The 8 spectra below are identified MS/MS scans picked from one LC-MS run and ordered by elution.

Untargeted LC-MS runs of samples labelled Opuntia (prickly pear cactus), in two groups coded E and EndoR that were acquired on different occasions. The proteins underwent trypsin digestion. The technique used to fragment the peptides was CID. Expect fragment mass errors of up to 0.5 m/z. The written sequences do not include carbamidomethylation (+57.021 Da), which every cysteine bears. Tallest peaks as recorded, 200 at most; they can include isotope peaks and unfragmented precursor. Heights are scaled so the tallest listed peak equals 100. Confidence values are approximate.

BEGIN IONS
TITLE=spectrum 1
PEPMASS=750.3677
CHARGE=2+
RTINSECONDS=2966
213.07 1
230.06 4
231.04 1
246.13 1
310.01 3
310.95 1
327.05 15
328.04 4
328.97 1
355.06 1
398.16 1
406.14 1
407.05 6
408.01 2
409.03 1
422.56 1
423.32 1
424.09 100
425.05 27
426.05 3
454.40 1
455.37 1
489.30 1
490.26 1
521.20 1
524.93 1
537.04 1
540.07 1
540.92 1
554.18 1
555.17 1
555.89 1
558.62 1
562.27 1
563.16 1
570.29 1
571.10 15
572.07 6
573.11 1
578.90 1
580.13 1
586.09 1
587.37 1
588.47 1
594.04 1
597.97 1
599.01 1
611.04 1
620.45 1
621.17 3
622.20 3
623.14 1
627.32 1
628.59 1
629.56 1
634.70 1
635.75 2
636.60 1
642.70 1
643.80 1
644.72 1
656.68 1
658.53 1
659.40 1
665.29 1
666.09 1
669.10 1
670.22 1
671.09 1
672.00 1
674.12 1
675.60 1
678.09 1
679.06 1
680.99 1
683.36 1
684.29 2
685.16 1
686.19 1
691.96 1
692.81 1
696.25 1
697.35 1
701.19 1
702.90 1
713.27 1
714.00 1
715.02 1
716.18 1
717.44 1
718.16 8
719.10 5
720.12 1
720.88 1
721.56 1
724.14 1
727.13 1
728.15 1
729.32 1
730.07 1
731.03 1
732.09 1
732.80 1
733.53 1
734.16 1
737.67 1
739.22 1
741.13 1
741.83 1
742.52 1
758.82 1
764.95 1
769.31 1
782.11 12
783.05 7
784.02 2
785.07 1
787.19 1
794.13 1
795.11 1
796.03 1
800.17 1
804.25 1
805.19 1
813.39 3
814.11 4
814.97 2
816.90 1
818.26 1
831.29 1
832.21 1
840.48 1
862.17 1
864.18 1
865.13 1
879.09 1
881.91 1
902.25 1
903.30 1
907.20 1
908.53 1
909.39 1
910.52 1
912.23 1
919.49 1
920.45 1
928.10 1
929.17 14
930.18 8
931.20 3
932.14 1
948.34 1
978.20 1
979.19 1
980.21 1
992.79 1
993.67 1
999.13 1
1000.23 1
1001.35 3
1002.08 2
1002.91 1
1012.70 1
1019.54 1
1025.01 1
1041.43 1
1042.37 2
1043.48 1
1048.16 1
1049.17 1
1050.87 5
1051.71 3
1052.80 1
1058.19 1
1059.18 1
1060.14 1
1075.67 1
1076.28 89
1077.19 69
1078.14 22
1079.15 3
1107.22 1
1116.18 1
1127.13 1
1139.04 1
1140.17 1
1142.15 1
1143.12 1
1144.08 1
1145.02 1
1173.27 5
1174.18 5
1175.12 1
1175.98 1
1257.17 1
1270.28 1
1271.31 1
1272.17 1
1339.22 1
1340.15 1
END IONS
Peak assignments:
mz,ion
230.06,y2 +PN
327.05,y3 +P
424.09,y4 +P
571.10,y5 +F
718.16,y6 +F
782.11,b8
929.17,b9 +F
1076.28,b10 +F
1173.27,b11 +P
635.75,b12(2+) +P
684.29,b13(2+) +P
310.01,y3-NH3
407.05,y4-NH3
813.39,y7-H2O
814.11,y7-NH3
408.01,y4-NH3+i
425.05,y4+i
572.07,y5+i
783.05,b8+i
814.97,y7-NH3+i
930.18,b9+i
1077.19,b10+i
Shortlist:
1. SANTSHAIFFPPPN | very likely, 90%
Molecular formula: C69H98N18O20
Bond coverage: 6 of 13
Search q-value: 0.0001
Order not fixed by the main ion series: S1-I8

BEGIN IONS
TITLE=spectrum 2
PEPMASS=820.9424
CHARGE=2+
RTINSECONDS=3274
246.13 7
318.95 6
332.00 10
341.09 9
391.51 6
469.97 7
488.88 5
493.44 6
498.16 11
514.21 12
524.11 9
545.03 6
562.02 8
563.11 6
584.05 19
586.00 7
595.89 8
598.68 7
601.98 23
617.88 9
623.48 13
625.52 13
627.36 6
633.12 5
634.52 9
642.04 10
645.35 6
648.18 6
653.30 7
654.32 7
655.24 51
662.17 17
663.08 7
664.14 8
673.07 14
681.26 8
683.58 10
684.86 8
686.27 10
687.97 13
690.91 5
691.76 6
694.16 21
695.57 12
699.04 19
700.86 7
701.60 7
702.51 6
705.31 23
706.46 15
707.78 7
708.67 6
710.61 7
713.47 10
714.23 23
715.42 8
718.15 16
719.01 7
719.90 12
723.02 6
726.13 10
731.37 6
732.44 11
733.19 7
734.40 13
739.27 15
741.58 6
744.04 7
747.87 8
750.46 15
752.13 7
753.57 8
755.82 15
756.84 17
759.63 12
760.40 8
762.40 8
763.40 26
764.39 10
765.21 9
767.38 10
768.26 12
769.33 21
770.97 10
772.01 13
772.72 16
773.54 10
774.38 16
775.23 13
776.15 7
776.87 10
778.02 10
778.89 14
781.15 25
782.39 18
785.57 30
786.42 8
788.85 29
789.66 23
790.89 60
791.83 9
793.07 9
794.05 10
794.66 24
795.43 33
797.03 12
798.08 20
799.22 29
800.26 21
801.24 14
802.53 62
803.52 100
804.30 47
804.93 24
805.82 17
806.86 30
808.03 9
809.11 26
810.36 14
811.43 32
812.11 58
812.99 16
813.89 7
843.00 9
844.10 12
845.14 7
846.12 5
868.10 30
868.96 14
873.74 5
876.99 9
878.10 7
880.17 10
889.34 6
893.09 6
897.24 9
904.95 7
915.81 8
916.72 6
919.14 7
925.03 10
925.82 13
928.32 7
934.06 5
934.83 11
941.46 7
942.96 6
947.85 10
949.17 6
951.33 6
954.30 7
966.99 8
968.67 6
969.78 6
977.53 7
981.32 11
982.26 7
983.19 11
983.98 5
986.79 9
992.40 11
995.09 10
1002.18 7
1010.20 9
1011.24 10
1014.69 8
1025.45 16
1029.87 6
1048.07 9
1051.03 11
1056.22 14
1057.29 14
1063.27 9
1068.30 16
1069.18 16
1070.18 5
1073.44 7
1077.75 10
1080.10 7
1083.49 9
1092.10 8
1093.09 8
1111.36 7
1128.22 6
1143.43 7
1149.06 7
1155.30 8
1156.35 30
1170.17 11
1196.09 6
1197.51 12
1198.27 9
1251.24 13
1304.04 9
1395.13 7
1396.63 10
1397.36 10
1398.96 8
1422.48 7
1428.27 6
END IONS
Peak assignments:
mz,ion
246.13,y2 +AR
498.16,y4 +HD
694.16,y6 +PV
781.15,y7 +S
868.10,y8 +S
981.32,y9 +L
1068.30,y10 +S
655.24,y12(2+) +LQ
785.57,y14(2+) +FL
332.00,b3 +AFL
1143.43,b11
812.11,prec-H2O(2+)
868.96,y8+i
982.26,y9+i
Shortlist:
1. AFLLQSLSSPVHDAR | near certain, 98%
Molecular formula: C73H117N21O22
Bond coverage: 9 of 14
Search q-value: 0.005
Order not fixed by the main ion series: F2-L3, L4-Q5, P10-V11, H12-D13, A14-R15

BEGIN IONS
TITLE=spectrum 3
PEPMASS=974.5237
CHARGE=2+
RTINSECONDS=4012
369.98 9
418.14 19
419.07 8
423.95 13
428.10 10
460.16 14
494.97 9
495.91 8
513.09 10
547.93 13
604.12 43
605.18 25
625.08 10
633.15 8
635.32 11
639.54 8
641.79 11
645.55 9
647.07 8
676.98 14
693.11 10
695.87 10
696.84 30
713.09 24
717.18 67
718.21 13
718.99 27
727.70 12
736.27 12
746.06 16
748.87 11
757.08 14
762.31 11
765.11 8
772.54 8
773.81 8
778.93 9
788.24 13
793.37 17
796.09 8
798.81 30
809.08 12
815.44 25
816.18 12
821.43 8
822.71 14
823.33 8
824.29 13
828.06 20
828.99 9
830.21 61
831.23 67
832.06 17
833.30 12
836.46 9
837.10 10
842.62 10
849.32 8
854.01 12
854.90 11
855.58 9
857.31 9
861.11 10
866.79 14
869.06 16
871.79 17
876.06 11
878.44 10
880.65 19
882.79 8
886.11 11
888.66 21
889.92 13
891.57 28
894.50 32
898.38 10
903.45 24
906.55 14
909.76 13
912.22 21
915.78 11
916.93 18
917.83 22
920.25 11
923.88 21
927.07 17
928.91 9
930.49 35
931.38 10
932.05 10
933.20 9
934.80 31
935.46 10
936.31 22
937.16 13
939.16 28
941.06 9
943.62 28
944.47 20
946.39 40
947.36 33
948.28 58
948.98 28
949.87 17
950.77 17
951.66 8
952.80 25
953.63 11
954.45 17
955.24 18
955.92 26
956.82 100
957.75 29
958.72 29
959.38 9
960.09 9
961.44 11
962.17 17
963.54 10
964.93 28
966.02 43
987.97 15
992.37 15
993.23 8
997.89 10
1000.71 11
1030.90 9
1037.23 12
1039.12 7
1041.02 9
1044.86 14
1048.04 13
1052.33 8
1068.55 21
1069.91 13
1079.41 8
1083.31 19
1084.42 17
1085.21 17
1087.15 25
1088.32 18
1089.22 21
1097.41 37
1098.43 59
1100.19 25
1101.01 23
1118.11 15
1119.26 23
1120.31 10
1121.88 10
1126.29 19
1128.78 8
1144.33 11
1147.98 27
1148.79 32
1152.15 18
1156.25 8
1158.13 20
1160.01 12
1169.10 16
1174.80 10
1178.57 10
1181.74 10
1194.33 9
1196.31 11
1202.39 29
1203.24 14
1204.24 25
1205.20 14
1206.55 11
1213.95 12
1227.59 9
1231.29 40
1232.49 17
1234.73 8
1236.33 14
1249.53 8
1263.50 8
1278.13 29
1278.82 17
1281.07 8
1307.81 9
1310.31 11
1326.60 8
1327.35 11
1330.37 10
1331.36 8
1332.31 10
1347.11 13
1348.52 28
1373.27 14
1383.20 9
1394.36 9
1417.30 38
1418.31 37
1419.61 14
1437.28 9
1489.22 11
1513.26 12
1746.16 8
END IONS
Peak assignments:
mz,ion
604.12,y5
717.18,y6 +I
830.21,y7 +I
1202.39,y11
746.06,b8
861.11,b9 +D
1231.29,b13
513.09,b6-H2O
1326.60,b14-H2O
718.21,y6+i
1203.24,y11+i
1232.49,b13+i
Shortlist:
1. STIASASQDGTVIIWTVAK | near certain, 99%
Molecular formula: C86H142N22O29
Bond coverage: 5 of 18
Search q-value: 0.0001
Order not fixed by the main ion series: S1-Q8, G10-V12, W15-K19

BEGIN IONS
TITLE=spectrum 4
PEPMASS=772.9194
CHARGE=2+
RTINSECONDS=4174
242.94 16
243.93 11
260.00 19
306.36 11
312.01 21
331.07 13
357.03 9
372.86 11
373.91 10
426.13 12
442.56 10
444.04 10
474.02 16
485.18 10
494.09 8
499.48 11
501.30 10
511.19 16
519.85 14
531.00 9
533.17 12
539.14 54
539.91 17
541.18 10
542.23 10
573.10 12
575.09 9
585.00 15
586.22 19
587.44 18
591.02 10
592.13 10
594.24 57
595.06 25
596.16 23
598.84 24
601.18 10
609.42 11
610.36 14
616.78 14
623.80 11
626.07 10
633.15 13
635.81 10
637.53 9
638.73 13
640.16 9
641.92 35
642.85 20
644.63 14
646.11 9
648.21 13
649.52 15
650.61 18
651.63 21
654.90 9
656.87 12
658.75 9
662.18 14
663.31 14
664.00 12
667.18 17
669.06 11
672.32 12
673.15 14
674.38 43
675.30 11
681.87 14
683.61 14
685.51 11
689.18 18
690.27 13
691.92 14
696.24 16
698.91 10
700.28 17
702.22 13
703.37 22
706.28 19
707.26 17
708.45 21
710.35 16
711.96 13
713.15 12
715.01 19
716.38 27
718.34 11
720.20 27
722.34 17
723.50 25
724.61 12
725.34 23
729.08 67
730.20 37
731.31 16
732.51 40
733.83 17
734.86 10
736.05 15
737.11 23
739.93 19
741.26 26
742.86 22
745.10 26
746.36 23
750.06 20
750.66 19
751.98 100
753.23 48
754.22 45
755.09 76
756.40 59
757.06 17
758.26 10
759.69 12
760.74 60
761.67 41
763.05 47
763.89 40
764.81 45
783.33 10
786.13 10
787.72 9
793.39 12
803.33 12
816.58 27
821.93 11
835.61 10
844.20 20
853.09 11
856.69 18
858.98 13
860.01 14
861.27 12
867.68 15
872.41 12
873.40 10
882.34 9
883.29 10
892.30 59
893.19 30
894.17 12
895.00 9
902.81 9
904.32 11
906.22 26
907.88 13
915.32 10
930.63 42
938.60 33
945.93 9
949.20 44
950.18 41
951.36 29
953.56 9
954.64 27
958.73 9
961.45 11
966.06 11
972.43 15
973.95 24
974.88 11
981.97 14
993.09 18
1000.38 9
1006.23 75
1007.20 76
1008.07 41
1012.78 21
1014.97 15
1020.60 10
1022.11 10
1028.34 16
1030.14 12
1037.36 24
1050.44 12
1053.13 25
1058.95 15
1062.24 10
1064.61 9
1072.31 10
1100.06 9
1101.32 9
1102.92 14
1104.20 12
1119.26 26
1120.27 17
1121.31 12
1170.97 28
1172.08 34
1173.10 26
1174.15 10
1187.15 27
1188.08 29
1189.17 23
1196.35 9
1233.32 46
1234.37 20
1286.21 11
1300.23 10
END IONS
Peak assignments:
mz,ion
260.00,y2 +LK
331.07,y3 +A
444.04,y4 +L
573.10,y5 +E
729.08,y7 +GV
892.30,y8 +Y
949.20,y9 +G
1006.23,y10 +G
1119.26,y11 +L
1233.32,y12 +N
312.01,b3 +DPV
539.14,b5 +NL
730.20,y7+i
893.19,y8+i
1120.27,y11+i
1234.37,y12+i
Shortlist:
1. DPVNLGGYGVELALK | near certain, 99%
Molecular formula: C70H113N17O22
Bond coverage: 10 of 14
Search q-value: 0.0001
Order not fixed by the main ion series: D1-V3, G9-V10, L14-K15

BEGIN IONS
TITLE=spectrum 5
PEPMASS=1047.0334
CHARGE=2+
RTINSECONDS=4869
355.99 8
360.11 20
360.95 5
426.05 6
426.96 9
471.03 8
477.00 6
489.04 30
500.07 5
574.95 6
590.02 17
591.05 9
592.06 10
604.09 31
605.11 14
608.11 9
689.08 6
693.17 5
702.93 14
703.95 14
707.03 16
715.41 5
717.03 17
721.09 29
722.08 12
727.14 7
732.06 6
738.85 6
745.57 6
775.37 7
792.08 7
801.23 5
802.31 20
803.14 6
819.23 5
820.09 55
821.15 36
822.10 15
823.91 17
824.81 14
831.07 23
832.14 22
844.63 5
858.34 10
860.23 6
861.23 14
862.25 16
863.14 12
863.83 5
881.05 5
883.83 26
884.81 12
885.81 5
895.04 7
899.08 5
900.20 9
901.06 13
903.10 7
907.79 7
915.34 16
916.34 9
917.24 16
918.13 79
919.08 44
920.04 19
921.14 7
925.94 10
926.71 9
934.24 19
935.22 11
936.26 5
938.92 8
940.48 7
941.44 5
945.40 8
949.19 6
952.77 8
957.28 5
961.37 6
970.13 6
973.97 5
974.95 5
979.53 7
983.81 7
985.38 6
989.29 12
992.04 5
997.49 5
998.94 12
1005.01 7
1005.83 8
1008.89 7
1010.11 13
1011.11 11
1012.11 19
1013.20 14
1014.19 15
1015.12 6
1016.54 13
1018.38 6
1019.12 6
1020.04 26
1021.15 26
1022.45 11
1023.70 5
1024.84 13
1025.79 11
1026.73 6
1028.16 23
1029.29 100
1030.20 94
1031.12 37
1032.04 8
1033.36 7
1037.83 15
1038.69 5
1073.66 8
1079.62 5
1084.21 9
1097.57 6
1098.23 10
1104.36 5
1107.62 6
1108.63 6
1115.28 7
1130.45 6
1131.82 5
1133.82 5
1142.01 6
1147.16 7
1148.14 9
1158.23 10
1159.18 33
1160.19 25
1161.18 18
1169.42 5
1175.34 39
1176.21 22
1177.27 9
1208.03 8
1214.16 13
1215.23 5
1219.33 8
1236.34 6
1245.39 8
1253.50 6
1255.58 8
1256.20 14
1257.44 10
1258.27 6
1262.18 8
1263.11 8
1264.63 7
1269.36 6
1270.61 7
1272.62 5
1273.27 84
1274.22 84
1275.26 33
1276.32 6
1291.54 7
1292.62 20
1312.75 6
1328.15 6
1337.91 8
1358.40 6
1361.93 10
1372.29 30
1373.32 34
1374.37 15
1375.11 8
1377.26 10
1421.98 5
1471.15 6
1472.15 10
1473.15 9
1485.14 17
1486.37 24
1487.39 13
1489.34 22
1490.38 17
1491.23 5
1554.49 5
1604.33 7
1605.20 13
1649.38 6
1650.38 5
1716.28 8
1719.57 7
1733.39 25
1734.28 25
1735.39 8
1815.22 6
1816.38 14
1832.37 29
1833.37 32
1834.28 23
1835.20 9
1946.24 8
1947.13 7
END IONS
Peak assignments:
mz,ion
360.11,y3 +VNK
489.04,y4 +E
604.09,y5 +D
717.03,y6 +L
831.07,y7 +N
918.13,y8 +S
1159.18,y10 +LQ
1273.27,y11 +N
1372.29,y12 +V
1719.57,y15 +AYL
925.94,y16(2+) +M
608.11,b5
721.09,b6 +L
820.09,b7 +V
934.24,b8 +N
1175.34,b10 +LQ
1262.18,b11 +S
1489.34,b13 +NL
1733.39,b15 +DE
471.03,y4-H2O
900.20,y8-H2O
901.06,y8-NH3
355.99,b3-H2O
426.96,b4-H2O
590.02,b5-H2O
702.93,b6-H2O
917.24,b8-NH3
1158.23,b10-NH3
1245.39,b11-NH3
1358.40,b12-H2O
693.17,a6
792.08,a7
1029.29,b9-H2O or y9-NH3
1037.83,prec-H2O(2+)
360.95,y3+i
605.11,y5+i
722.08,b6+i
821.15,b7+i
919.08,y8+i
935.22,b8+i
1160.19,y10+i
1176.21,b10+i
1263.11,b11+i
1274.22,y11+i
1490.38,b13+i
1734.28,b15+i
Shortlist:
1. ELMAYLVNLQSNLDEVNK | near certain, 99%
Molecular formula: C91H149N23O31S
Bond coverage: 12 of 17
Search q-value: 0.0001
Order not fixed by the main ion series: E1-L2, A4-Y5, L9-Q10, V16-K18

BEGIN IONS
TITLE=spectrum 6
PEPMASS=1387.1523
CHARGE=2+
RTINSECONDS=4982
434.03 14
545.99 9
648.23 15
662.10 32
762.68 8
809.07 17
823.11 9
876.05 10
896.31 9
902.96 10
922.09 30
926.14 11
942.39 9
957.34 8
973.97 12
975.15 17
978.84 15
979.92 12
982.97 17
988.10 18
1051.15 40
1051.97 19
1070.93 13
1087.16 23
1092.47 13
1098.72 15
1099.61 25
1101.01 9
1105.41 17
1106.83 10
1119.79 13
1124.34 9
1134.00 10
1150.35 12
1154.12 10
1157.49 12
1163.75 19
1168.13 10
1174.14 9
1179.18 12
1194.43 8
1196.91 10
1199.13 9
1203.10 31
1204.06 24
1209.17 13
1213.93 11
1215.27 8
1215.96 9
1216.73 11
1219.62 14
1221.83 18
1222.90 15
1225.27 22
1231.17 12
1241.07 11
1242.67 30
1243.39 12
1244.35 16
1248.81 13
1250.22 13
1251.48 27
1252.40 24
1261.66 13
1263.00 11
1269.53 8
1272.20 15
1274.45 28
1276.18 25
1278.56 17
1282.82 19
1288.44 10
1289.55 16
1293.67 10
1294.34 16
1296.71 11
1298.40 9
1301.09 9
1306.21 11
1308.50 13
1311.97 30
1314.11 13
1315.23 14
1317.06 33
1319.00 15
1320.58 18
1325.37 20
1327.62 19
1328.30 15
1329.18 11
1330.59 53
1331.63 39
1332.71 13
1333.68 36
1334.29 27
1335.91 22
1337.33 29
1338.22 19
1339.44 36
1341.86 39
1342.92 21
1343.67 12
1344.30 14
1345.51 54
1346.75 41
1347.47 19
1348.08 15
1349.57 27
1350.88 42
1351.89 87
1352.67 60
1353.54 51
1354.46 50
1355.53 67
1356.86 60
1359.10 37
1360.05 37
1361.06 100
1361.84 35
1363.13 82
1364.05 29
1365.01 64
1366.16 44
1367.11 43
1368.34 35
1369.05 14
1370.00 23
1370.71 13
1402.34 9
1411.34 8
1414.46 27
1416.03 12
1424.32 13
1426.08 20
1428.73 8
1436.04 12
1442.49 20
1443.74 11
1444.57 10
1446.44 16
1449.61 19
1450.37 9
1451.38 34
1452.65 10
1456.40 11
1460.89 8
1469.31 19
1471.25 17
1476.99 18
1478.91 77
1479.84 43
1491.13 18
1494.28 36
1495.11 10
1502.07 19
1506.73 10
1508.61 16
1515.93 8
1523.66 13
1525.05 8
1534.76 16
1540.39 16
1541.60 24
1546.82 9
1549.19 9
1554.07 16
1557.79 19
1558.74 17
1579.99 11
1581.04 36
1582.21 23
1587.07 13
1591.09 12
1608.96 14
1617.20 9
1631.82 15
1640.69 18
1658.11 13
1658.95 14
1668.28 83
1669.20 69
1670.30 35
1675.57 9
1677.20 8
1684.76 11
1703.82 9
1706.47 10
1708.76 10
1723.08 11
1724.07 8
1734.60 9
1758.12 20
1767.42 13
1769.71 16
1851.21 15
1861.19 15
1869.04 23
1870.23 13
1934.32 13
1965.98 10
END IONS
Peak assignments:
mz,ion
434.03,y4
662.10,y6 +DI
809.07,y7 +F
922.09,y8 +L
1051.15,y9 +E
1179.18,y10 +Q
1250.22,y11 +A
1494.28,y13 +ED
1668.28,y15 +SS
1767.42,y16 +V
1330.59,y24(2+)
1105.41,b10
988.10,b9-H2O
1087.16,b10-H2O
1051.97,y9+i
1495.11,y13+i
1669.20,y15+i
Shortlist:
1. IYAEAIEDTVSSEDAQELFDIASEK | very likely, 90%
Molecular formula: C120H185N27O48
Bond coverage: 11 of 24
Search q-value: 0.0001
Order not fixed by the main ion series: Y2-T9, E13-D14, D20-I21, A22-K25

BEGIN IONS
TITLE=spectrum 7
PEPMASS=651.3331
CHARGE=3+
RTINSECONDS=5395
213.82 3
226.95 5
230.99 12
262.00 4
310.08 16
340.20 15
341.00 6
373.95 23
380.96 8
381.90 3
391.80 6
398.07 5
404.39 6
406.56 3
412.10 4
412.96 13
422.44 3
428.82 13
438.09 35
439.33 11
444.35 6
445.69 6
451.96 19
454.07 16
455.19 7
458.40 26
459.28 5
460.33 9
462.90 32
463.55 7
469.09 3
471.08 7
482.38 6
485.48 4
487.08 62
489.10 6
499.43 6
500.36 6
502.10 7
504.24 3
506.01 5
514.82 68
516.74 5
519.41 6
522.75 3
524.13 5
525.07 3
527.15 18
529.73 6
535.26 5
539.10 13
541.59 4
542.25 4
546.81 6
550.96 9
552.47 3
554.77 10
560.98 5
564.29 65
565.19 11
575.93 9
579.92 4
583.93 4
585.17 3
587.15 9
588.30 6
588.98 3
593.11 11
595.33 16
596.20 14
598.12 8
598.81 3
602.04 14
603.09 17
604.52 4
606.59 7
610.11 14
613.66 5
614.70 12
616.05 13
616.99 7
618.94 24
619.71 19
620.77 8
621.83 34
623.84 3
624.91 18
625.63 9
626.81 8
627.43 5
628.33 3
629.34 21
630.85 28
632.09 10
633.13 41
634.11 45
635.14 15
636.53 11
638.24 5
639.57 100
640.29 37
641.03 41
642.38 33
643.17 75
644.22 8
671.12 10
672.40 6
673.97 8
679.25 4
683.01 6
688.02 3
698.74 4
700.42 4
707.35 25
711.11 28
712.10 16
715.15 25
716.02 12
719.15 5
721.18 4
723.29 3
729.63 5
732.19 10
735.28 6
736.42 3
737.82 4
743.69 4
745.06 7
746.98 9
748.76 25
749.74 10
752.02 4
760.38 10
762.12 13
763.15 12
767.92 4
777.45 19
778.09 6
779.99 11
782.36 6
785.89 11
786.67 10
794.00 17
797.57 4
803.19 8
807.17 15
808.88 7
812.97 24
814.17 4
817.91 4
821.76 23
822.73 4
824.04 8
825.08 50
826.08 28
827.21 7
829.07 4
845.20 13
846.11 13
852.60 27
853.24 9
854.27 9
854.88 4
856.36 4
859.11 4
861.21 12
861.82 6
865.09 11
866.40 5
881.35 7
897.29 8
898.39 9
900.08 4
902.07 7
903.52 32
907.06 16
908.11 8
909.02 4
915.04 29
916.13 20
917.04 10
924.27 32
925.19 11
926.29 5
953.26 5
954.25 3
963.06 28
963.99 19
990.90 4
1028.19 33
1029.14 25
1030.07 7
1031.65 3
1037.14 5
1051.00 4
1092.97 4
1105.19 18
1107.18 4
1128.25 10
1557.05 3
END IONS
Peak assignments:
mz,ion
310.08,y2 +YK
380.96,y3 +A
438.09,y4 +G
539.10,y5 +T
640.29,y6 +T
711.11,y7 +A
825.08,y8 +N
924.27,y9 +V
462.90,y9(2+)
554.77,y11(2+) +AI
732.19,y14(2+) +LIE
861.21,y16(2+) +EE
230.99,b2 +TE
489.10,b4 +EE
602.04,b5 +L
715.15,b6 +I
915.04,b8 +EA
1028.19,b9 +I
514.82,b9(2+)
564.29,b10(2+) +V
707.35,b13(2+) +NAT
821.76,b16(2+) +TGA
903.52,b17(2+) +Y
807.17,y8-H2O
712.10,y7+i
716.02,b6+i
826.08,y8+i
916.13,b8+i
925.19,y9+i
1029.14,b9+i
Shortlist:
1. TEEELIEAIVNATTGAYK | near certain, 99%
Molecular formula: C85H138N20O32
Bond coverage: 15 of 17
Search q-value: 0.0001
Order not fixed by the main ion series: T1-E2

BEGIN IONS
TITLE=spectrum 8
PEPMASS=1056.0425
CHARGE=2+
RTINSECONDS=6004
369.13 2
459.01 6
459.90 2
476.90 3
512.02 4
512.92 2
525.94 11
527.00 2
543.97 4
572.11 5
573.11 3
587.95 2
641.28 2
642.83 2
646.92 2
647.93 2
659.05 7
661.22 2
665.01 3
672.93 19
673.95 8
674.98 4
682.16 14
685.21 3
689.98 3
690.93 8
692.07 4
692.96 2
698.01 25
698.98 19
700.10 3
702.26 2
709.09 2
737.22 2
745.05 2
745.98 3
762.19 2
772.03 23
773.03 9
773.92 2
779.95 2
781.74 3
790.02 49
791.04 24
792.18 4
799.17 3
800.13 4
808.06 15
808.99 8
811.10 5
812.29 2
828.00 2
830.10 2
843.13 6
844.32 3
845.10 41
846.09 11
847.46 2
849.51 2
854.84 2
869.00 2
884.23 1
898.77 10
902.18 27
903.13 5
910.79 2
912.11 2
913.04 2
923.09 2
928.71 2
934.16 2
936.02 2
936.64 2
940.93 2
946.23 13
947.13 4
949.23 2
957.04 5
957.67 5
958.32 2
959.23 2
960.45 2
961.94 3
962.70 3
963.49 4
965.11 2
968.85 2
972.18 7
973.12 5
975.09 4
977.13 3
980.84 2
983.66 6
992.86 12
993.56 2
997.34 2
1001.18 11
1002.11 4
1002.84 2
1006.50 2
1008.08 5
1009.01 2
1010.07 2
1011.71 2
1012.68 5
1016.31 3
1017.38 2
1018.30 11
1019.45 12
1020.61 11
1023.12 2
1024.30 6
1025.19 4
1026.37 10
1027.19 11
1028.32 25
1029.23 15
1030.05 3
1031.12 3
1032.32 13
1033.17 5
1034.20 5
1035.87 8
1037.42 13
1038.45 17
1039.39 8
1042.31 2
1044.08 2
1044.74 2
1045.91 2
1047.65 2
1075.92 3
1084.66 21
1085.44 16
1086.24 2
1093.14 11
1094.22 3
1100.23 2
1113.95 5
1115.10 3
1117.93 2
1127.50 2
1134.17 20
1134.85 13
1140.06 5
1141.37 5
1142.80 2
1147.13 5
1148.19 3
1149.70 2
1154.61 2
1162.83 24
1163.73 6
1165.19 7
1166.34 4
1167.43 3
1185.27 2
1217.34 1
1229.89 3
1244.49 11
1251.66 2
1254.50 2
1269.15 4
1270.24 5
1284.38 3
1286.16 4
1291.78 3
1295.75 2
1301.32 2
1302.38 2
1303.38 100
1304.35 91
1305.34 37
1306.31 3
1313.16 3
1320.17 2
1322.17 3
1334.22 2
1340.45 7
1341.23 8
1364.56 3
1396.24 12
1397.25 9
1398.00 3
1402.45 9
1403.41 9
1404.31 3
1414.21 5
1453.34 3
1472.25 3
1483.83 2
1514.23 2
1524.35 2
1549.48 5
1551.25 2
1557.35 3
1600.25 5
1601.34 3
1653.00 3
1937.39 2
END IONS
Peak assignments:
mz,ion
459.01,y4
572.11,y5 +I
685.21,y6 +L
799.17,y7 +N
946.23,y8 +F
1093.14,y9 +F
1303.38,y11 +PL
1402.45,y12 +V
808.06,b8
1018.30,b10 +PL
1165.19,b11 +F
845.10,y15-H2O(2+)
543.97,b6-H2O
690.93,b7-H2O
790.02,b8-H2O
459.90,y4+i
692.07,b7-H2O+i
791.04,b8-H2O+i
808.99,b8+i
947.13,y8+i
1094.22,y9+i
1166.34,b11+i
1304.35,y11+i
1403.41,y12+i
Shortlist:
1. EGGCGTFVPLFFNLINAVR | near certain, 99%
Molecular formula: C97H147N25O26S
Bond coverage: 8 of 18
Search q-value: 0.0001
Order not fixed by the main ion series: E1-F7, P9-L10, N16-R19